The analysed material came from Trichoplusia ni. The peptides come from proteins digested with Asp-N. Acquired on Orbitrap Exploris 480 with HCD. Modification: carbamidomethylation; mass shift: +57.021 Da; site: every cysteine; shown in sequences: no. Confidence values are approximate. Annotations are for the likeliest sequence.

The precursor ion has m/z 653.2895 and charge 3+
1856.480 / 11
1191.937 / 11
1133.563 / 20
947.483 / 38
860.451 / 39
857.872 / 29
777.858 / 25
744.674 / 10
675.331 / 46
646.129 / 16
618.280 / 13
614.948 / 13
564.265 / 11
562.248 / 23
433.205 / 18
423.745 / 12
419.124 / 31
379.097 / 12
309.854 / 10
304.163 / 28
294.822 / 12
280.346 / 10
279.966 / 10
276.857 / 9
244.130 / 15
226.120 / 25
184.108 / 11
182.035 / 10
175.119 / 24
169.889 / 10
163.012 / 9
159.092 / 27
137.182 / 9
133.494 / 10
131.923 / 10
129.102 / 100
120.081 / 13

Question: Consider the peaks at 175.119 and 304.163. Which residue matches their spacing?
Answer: The spacing comes out at 129.044. That corresponds to glutamate (E), residue mass 129.043.

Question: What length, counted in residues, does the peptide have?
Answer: Number of residues: 15.

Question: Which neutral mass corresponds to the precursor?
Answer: Neutral mass: 1956.847 Da; formula: (m/z − 1.00728) × 3.

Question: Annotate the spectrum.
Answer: 175.119: y1 | 304.163: y2 | 433.205: y3 | 562.248: y4 | 675.331: y5 | 860.451: y7 | 947.483: y8 | 1133.563: y9 | 777.858: y12^2 | 857.872: y13^2 | 614.948: y14^3 | 244.130: b2 | 226.120: b2-H2O | 419.124: int(CEE) | 159.092: immonium W

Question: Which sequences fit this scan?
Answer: DKCEEYWSGKLEEER, probability 0.99